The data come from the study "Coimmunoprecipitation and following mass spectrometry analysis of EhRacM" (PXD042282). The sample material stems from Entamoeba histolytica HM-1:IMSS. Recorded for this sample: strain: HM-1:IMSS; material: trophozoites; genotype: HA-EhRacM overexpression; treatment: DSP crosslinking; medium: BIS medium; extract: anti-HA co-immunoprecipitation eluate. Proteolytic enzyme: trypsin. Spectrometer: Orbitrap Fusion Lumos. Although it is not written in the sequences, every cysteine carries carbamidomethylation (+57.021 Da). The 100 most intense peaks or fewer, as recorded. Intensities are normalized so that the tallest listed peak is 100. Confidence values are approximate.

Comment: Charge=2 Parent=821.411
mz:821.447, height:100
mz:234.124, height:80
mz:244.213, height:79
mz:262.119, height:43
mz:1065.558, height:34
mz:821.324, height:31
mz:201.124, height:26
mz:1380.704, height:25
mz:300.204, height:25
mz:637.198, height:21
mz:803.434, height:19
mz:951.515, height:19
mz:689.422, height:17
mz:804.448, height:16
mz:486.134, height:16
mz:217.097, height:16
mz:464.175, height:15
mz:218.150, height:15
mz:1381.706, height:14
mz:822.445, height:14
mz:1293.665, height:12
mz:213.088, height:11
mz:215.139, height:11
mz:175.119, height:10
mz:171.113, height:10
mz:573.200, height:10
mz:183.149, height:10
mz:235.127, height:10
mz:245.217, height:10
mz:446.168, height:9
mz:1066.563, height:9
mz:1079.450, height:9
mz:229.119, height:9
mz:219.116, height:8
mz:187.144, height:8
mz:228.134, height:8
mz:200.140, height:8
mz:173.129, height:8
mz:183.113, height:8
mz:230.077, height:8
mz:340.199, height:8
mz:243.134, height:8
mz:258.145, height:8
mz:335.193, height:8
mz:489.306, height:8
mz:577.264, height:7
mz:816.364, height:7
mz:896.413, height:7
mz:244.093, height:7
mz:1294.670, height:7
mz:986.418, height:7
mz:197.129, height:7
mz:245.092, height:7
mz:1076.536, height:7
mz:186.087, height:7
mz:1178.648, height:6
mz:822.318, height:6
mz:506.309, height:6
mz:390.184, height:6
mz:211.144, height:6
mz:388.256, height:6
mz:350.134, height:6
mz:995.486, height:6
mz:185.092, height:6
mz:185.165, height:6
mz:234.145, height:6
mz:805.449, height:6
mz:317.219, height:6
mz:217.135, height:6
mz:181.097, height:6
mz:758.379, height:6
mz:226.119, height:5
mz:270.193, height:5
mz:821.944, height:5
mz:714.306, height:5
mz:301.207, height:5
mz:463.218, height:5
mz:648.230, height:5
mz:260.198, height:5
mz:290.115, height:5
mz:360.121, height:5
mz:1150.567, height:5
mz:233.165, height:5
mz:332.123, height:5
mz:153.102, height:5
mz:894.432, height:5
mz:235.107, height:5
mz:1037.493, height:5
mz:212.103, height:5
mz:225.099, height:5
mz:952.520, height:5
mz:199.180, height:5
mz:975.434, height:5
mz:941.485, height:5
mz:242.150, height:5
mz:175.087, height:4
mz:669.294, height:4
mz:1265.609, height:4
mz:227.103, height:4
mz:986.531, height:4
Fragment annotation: 218.150 (y2), 317.219 (y3), 388.256 (y4), 489.306 (y5), 689.422 (y7), 804.448 (y8), 951.515 (y9), 1065.558 (y10), 1178.648 (y11), 1293.665 (y12), 1380.704 (y13), 262.119 (b2), 464.175 (b4), 577.264 (b5), 200.140 (y2-H2O), 201.124 (y2-NH3), 245.092 (b2-NH3), 332.123 (b3-NH3), 446.168 (b4-H2O), 234.124 (a2), 242.150 (int(AVA)), 350.134 (int(FSD)), 463.218 (int(FSDI)), 235.127 (a2 isotope), 805.449 (y8 isotope), 952.520 (y9 isotope), 1066.563 (y10 isotope), 1294.670 (y12 isotope), 1381.706 (y13 isotope)
Candidates:
- NFSDINFDSLTAVAK - near certain, 99%
Chemical formula: C73H112N18O25 | Theoretical neutral mass: 1640.8046 Da | Explained intensity: 37% | Backbone bonds with an ion: 11 of 14 | Neutral mass: 1640.807 Da | Order not fixed by the main ion series: N1-F2, S9-L10, A14-K15